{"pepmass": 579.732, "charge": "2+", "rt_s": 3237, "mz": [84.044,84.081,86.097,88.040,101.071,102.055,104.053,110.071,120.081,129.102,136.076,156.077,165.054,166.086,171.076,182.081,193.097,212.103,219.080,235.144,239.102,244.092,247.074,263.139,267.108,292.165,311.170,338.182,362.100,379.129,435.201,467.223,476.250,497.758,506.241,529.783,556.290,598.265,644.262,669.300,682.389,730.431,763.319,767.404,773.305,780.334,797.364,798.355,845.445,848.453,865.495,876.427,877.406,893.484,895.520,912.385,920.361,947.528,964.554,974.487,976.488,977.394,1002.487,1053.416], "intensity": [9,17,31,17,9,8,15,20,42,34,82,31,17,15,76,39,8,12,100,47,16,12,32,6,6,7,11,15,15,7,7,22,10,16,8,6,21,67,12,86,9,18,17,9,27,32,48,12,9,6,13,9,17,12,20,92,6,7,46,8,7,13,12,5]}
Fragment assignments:
219.080 a2
912.385 y7
669.300 y5
136.076 imm Y
598.265 y4
797.364 y6
182.081 y1
247.074 b2
780.334 y6-NH3
467.223 y3
88.040 a1
338.182 y2
362.100 b3
104.053 imm M
244.092 int. DQ
101.071 imm Q
84.044 imm E-H2O
102.055 imm E
Call: DMDQAMERY (very high, 99%)
Explained intensity: 48%; Bond coverage: 7 of 8; Source protein: All-trans-retinol 13,14-reductase (RETSAT, Q6NUM9); Position in protein: 415-423; Taxon: Homo sapiens; Stretches of unproven order: D1-M2
Likely also present: VYKKYPNVF, charge 2, m/z 579.32; its peaks: y1 166.086, b2 263.139, y4 476.250, b5 682.389, y6 767.404, b7 893.484

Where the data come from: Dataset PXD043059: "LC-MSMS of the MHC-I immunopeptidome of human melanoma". Sampled organism(s): Homo sapiens. Experimental condition: extract: MHC class I immunoprecipitated peptides. No protease step here; the peptides were measured undigested. Spectrometer: orbitrap.